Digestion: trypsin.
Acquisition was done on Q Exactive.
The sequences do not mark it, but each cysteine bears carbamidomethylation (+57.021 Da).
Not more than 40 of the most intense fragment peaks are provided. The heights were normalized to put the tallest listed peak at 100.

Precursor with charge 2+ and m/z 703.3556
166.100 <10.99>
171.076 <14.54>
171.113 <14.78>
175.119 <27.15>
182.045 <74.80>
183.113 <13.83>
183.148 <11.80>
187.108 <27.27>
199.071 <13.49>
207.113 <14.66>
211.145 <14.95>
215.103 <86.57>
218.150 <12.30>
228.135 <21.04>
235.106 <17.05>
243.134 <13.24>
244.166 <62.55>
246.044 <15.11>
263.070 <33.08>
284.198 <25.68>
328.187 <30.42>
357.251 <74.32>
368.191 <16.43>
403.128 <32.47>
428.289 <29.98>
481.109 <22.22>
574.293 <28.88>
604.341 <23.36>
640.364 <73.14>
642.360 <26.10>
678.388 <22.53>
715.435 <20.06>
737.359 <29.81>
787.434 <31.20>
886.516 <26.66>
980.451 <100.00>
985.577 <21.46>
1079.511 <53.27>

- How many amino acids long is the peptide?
  13 residues long.

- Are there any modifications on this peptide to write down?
  Yes, report oxidation on M2.

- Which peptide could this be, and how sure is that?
  1. DM(ox)GTVVFPDAPLK, 0.99

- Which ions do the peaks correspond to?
  y3 at 357.251, y4 at 428.289, y6 at 640.364, y7 at 787.434, y8 at 886.516, y9 at 985.577, b2 at 263.070, b2-CH4SO at 199.071, b4-H2O at 403.128

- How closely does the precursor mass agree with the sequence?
  Expected m/z 703.3552; deviation +0.5 ppm.

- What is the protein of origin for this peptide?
  Cytidylate kinase (cmk, Q9HZ70), residues 134 to 146.

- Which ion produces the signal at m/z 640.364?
  The signal at m/z 640.364 is annotated y6: the last 6 residues (PDAPLK), charge 1+.